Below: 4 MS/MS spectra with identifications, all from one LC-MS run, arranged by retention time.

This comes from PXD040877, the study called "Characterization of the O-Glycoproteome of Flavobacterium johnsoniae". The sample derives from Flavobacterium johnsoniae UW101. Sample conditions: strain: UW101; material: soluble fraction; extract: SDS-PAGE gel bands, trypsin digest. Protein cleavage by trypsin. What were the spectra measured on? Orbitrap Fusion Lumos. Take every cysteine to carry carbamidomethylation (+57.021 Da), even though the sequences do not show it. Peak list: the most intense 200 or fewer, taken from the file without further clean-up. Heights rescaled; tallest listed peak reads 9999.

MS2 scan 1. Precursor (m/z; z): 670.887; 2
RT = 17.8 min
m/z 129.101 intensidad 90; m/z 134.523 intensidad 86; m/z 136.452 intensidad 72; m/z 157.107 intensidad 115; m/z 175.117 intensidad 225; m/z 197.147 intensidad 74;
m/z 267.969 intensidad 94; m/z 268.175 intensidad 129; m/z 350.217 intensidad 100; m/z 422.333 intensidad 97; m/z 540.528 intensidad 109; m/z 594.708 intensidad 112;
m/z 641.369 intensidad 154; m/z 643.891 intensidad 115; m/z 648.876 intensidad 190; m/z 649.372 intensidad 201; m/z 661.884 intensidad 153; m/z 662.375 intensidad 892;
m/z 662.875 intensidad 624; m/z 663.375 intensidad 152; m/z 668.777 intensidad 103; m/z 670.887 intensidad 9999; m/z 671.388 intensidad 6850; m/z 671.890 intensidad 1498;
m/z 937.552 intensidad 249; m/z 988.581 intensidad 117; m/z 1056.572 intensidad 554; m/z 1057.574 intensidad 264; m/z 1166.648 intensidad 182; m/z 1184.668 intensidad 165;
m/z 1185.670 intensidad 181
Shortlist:
1) RKPGQSAIVTQR (prob. 0.90)
Calculated mass: 1339.7684 Da; Explained intensity: 93%; Species: Flavobacterium johnsoniae; Observed mass: 1339.759 Da
Fragment ions: {"175.117": "y1", "1056.572": "y10", "1184.668": "y11", "937.552": "b9", "1166.648": "b11", "157.107": "y1-H2O", "268.175": "b2-NH3", "661.884": "parent-H2O++", "662.375": "parent-NH3++", "670.887": "parent++", "662.875": "parent-NH3++ 13C", "663.375": "parent-NH3++ 13C2", "671.388": "parent++ 13C", "671.890": "parent++ 13C2", "1057.574": "y10 13C", "1185.670": "y11 13C"}

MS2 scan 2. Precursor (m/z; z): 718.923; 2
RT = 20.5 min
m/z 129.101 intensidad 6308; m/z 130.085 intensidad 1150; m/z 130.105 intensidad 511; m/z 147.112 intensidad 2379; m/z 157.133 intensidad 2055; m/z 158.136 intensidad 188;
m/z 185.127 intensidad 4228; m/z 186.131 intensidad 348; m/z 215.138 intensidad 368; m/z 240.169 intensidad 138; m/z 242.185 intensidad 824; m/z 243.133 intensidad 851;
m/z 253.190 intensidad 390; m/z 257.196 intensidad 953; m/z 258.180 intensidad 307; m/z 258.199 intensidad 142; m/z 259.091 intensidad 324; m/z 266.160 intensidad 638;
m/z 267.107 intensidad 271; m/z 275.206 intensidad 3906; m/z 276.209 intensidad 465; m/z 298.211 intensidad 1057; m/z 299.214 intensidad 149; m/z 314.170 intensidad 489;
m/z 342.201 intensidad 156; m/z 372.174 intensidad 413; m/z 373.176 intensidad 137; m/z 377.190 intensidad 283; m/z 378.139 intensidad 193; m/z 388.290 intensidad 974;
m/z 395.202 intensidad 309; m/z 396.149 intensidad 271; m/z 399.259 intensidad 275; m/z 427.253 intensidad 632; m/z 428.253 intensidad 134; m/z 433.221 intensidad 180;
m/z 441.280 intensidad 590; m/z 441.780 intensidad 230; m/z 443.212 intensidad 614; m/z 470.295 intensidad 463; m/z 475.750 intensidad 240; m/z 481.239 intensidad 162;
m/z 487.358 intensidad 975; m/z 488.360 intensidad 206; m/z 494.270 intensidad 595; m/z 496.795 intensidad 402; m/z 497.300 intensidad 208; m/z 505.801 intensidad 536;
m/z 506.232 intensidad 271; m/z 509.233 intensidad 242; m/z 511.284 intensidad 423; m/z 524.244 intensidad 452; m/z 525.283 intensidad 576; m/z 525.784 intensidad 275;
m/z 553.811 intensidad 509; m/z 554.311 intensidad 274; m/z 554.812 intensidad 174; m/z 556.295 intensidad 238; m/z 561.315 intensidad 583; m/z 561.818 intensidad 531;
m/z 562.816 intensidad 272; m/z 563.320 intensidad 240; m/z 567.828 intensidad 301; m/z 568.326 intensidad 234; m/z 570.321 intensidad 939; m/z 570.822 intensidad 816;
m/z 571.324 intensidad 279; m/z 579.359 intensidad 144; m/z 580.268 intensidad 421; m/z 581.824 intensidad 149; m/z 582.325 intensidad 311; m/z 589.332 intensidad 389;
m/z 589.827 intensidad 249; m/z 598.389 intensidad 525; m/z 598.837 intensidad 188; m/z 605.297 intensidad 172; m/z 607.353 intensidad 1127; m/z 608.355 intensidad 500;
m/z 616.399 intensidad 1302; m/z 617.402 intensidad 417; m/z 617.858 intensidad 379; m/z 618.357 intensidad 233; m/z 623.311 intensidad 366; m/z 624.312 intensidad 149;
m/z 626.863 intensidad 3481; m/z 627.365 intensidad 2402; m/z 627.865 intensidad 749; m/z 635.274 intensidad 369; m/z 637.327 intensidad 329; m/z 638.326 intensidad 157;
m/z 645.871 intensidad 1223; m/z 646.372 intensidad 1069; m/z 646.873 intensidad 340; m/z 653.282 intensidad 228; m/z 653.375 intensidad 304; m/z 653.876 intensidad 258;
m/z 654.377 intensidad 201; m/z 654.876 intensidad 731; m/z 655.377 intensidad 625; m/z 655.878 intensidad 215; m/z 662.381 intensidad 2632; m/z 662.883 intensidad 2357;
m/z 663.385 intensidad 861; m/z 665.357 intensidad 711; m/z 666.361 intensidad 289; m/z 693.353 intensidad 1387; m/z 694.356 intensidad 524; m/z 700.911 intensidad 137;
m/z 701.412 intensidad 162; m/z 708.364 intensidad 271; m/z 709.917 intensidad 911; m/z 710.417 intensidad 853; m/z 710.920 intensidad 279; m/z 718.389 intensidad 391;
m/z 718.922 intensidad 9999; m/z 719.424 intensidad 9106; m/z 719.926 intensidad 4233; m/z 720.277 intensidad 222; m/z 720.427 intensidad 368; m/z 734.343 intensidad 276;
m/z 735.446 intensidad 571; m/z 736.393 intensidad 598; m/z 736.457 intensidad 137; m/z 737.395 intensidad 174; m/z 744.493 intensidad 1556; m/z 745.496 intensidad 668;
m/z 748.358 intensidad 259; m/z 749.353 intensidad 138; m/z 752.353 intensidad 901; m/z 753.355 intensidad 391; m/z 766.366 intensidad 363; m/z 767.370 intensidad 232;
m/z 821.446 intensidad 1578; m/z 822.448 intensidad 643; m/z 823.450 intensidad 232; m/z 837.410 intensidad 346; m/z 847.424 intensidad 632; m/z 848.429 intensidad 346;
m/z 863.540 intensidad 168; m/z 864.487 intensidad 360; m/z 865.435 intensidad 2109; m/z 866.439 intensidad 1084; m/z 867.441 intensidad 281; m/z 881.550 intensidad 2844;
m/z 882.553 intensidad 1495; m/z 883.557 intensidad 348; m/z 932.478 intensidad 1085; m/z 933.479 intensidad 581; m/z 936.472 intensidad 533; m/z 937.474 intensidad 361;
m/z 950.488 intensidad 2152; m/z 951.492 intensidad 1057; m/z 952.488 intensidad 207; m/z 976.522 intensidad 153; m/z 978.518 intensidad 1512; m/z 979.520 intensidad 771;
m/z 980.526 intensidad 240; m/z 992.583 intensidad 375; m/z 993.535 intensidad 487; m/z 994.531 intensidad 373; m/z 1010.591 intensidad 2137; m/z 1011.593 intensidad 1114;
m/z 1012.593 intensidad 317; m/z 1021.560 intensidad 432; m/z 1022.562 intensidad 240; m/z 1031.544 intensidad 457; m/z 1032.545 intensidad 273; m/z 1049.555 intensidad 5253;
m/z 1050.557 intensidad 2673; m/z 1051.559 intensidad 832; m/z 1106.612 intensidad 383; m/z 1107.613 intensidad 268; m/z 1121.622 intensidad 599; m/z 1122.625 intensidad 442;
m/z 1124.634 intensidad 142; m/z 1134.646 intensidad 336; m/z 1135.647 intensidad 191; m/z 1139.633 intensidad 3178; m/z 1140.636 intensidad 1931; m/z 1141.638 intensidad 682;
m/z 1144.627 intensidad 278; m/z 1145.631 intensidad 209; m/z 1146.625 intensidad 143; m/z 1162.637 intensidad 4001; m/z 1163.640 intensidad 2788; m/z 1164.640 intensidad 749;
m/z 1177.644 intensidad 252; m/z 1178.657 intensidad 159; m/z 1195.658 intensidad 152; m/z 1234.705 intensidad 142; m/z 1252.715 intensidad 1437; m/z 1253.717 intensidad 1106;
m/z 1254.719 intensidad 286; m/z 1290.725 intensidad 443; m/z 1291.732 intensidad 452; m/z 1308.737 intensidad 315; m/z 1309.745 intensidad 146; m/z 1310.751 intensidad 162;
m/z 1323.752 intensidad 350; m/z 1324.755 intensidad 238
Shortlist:
1) IAIEEHKEVIKK (prob. 0.99)
Calculated mass: 1435.8399 Da; Explained intensity: 84%; Species: Flavobacterium johnsoniae; Observed mass: 1435.831 Da
Fragment ions: {"147.112": "y1", "275.206": "y2", "388.290": "y3", "487.358": "y4", "616.399": "y5", "744.493": "y6", "881.550": "y7", "441.280": "y7++", "1010.591": "y8", "505.801": "y8++", "1139.633": "y9", "570.321": "y9++", "1252.715": "y10", "626.863": "y10++", "1323.752": "y11", "662.381": "y11++", "185.127": "b2", "298.211": "b3", "427.253": "b4", "556.295": "b5", "693.353": "b6", "821.446": "b7", "950.488": "b8", "475.750": "b8++", "1049.555": "b9", "525.283": "b9++", "1162.637": "b10", "581.824": "b10++", "1290.725": "b11", "645.871": "b11++", "129.101": "y1-H2O", "130.085": "y1-NH3", "257.196": "y2-H2O", "258.180": "y2-NH3", "598.389": "y5-H2O", "863.540": "y7-H2O", "992.583": "y8-H2O", "496.795": "y8-H2O++", "1121.622": "y9-H2O", "561.315": "y9-H2O++", "1234.705": "y10-H2O", "617.858": "y10-H2O++", "653.375": "y11-H2O++", "932.478": "b8-H2O", "1031.544": "b9-H2O", "1144.627": "b10-H2O", "157.133": "a2", "399.259": "a4", "665.357": "a6", "1021.560": "a9", "1134.646": "a10", "709.917": "parent-H2O++", "718.922": "parent++", "215.138": "int IE-CO", "242.185": "int IK", "243.133": "int IE", "259.091": "int EE", "266.160": "int HK", "267.107": "int EH", "314.170": "int AIE", "342.201": "int EVI", "372.174": "int IEE", "377.190": "int EHK-H2O", "378.139": "int EEH-H2O", "395.202": "int EHK", "396.149": "int EEH", "443.212": "int AIEE", "470.295": "int KEVI", "494.270": "int HKEV", "509.233": "int IEEH", "524.244": "int EEHK", "130.105": "y1-H2O 13C", "158.136": "a2 13C", "186.131": "b2 13C", "258.199": "y2-H2O 13C", "276.209": "y2 13C", "299.214": "b3 13C", "373.176": "int IEE 13C", "428.253": "b4 13C", "441.780": "y7++ 13C", "488.360": "y4 13C", "497.300": "y8-H2O++ 13C", "525.784": "b9++ 13C", "561.818": "y9-H2O++ 13C", "570.822": "y9++ 13C", "571.324": "y9++ 13C2", "617.402": "y5 13C", "618.357": "y10-H2O++ 13C", "627.365": "y10++ 13C", "627.865": "y10++ 13C2", "646.372": "b11++ 13C", "646.873": "b11++ 13C2", "653.876": "y11-H2O++ 13C", "654.377": "y11-H2O++ 13C2", "662.883": "y11++ 13C", "663.385": "y11++ 13C2", "666.361": "a6 13C", "694.356": "b6 13C", "710.417": "parent-H2O++ 13C", "710.920": "parent-H2O++ 13C2", "719.424": "parent++ 13C", "719.926": "parent++ 13C2", "720.427": "parent++ 13C3", "745.496": "y6 13C", "822.448": "b7 13C", "823.450": "b7 13C2", "882.553": "y7 13C", "883.557": "y7 13C2", "933.479": "b8-H2O 13C", "951.492": "b8 13C", "952.488": "b8 13C2", "1011.593": "y8 13C", "1012.593": "y8 13C2", "1022.562": "a9 13C", "1032.545": "b9-H2O 13C", "1050.557": "b9 13C", "1051.559": "b9 13C2", "1122.625": "y9-H2O 13C", "1135.647": "a10 13C", "1140.636": "y9 13C", "1141.638": "y9 13C2", "1145.631": "b10-H2O 13C", "1163.640": "b10 13C", "1164.640": "b10 13C2", "1253.717": "y10 13C", "1254.719": "y10 13C2", "1291.732": "b11 13C", "1324.755": "y11 13C"}

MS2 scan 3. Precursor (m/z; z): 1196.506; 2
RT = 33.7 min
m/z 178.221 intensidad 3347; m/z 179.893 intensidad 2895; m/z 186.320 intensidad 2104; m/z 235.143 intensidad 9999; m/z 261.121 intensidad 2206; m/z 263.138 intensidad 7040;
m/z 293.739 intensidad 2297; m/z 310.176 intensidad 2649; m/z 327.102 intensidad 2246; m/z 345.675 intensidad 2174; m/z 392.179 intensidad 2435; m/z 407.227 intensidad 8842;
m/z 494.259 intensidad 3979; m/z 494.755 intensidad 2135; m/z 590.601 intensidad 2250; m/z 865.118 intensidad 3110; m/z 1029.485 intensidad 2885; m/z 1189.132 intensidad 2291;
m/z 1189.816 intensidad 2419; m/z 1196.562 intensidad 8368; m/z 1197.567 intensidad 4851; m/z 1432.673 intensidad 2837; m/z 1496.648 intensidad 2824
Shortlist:
1) VYEEGGDFSTDVM(+15.99)STTYSPYK (prob. 0.90)
Calculated mass: 2391.0100 Da; Explained intensity: 46%; Species: Flavobacterium johnsoniae; Observed mass: 2390.997 Da
Fragment ions: {"310.176": "y2", "407.227": "y3", "494.259": "y4", "263.138": "b2", "392.179": "b3", "1029.485": "y9-CH4SO", "235.143": "a2", "261.121": "int PY"}

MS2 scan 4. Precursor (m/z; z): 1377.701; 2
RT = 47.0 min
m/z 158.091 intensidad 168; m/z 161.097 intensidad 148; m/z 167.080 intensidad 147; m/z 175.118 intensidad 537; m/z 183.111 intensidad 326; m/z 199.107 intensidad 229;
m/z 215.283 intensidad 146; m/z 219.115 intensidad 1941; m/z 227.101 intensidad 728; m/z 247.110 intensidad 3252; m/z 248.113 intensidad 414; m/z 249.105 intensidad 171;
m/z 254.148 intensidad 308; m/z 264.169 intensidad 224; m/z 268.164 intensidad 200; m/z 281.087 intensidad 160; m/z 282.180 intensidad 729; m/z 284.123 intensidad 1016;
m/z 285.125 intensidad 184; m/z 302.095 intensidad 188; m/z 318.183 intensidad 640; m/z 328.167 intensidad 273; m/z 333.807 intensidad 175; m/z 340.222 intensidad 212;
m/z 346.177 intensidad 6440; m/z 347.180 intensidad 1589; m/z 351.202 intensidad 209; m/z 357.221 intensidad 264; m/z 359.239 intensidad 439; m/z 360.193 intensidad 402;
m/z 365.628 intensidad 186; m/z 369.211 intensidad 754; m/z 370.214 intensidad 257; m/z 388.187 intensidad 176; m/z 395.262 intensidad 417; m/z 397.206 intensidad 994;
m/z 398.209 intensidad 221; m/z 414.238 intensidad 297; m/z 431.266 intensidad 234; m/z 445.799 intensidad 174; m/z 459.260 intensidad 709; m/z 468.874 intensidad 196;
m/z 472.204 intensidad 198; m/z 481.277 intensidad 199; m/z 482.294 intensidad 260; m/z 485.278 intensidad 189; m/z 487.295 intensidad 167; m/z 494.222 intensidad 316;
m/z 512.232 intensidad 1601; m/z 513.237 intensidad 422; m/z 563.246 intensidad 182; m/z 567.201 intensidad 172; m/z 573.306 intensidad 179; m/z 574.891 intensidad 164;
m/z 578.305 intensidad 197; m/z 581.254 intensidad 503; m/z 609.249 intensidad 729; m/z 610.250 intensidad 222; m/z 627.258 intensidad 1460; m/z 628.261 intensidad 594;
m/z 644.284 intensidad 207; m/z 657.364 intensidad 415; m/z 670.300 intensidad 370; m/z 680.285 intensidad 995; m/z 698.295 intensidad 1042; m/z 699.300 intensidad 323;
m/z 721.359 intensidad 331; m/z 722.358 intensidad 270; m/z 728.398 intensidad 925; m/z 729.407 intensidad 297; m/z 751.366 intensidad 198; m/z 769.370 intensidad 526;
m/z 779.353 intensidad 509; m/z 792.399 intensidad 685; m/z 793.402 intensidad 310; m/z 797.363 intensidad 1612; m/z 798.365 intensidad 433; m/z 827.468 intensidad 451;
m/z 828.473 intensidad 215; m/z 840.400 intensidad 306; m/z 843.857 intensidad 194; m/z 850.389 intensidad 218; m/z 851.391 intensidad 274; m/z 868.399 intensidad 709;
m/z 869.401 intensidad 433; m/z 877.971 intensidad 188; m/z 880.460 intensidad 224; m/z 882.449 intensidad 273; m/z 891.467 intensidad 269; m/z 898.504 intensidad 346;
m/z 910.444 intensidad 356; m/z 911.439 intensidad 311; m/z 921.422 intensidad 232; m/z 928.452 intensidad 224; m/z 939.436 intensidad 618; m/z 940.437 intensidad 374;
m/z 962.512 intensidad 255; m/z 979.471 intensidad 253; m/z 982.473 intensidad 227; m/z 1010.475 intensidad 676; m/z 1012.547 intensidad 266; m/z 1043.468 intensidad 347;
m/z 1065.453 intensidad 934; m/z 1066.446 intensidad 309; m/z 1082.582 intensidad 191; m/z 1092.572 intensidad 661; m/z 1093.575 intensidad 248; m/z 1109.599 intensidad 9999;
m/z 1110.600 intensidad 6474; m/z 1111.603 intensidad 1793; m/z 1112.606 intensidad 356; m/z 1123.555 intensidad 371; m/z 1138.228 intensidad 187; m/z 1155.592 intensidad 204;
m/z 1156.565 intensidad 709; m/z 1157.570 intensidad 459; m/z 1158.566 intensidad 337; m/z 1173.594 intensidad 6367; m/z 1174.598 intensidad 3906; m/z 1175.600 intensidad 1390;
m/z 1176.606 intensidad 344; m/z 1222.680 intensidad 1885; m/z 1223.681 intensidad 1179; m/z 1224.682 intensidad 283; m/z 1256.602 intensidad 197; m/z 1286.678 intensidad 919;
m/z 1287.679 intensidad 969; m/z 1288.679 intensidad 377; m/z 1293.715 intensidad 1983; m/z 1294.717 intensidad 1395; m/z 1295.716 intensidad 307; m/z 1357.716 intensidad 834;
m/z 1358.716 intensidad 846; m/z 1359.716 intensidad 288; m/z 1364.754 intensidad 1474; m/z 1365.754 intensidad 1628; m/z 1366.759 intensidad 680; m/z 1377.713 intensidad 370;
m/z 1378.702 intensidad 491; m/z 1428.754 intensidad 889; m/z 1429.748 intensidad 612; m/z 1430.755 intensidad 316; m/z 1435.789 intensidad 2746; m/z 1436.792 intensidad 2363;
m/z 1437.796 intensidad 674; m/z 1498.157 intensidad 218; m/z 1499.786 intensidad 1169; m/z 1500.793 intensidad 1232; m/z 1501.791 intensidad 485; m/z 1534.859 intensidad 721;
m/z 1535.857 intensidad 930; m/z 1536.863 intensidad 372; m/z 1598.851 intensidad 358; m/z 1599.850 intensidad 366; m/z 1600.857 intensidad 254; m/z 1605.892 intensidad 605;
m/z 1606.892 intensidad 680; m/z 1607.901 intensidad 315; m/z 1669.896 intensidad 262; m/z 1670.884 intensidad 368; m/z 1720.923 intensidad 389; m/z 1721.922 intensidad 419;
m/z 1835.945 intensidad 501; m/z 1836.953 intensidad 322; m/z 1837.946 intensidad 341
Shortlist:
1) M(+15.99)VVLPEGIDDAVAAAIPNAVAGSAM(+15.99)ALR (prob. 0.99)
Calculated mass: 2753.4092 Da; Explained intensity: 77%; Species: Flavobacterium johnsoniae; Observed mass: 2753.387 Da
Fragment ions: {"175.118": "y1", "359.239": "y3", "721.359": "y7", "792.399": "y8", "891.467": "y9", "1173.594": "y12", "1286.678": "y13", "1357.716": "y14", "1428.754": "y15", "1499.786": "y16", "1598.851": "y17", "1669.896": "y18", "247.110": "b2", "346.177": "b3", "459.260": "b4", "158.091": "y1-NH3", "657.364": "y7-CH4SO", "728.398": "y8-CH4SO", "827.468": "y9-CH4SO", "898.504": "y10-CH4SO", "1012.547": "y11-CH4SO", "1109.599": "y12-CH4SO", "1155.592": "y12-H2O", "1222.680": "y13-CH4SO", "1293.715": "y14-CH4SO", "1364.754": "y15-CH4SO", "1435.789": "y16-CH4SO", "1534.859": "y17-CH4SO", "1605.892": "y18-CH4SO", "1720.923": "y19-CH4SO", "1835.945": "y20-CH4SO", "183.111": "b2-CH4SO", "282.180": "b3-CH4SO", "328.167": "b3-H2O", "395.262": "b4-CH4SO", "219.115": "a2", "318.183": "a3", "431.266": "a4", "284.123": "int PEG", "302.095": "int DDA", "397.206": "int LPEG", "512.232": "int PEGID", "627.258": "int PEGIDD", "248.113": "b2 13C", "285.125": "int PEG 13C", "347.180": "b3 13C", "398.209": "int LPEG 13C", "513.237": "int PEGID 13C", "628.261": "int PEGIDD 13C", "722.358": "y7 13C", "729.407": "y8-CH4SO 13C", "793.402": "y8 13C", "828.473": "y9-CH4SO 13C", "1110.600": "y12-CH4SO 13C", "1111.603": "y12-CH4SO 13C2", "1112.606": "y12-CH4SO 13C3", "1174.598": "y12 13C", "1175.600": "y12 13C2", "1176.606": "y12 13C3", "1223.681": "y13-CH4SO 13C", "1224.682": "y13-CH4SO 13C2", "1287.679": "y13 13C", "1288.679": "y13 13C2", "1294.717": "y14-CH4SO 13C", "1295.716": "y14-CH4SO 13C2", "1358.716": "y14 13C", "1359.716": "y14 13C2", "1365.754": "y15-CH4SO 13C", "1366.759": "y15-CH4SO 13C2", "1429.748": "y15 13C", "1430.755": "y15 13C2", "1436.792": "y16-CH4SO 13C", "1437.796": "y16-CH4SO 13C2", "1500.793": "y16 13C", "1501.791": "y16 13C2", "1535.857": "y17-CH4SO 13C", "1536.863": "y17-CH4SO 13C2", "1599.850": "y17 13C", "1600.857": "y17 13C2", "1606.892": "y18-CH4SO 13C", "1607.901": "y18-CH4SO 13C2", "1721.922": "y19-CH4SO 13C", "1836.953": "y20-CH4SO 13C", "1837.946": "y20-CH4SO 13C2"}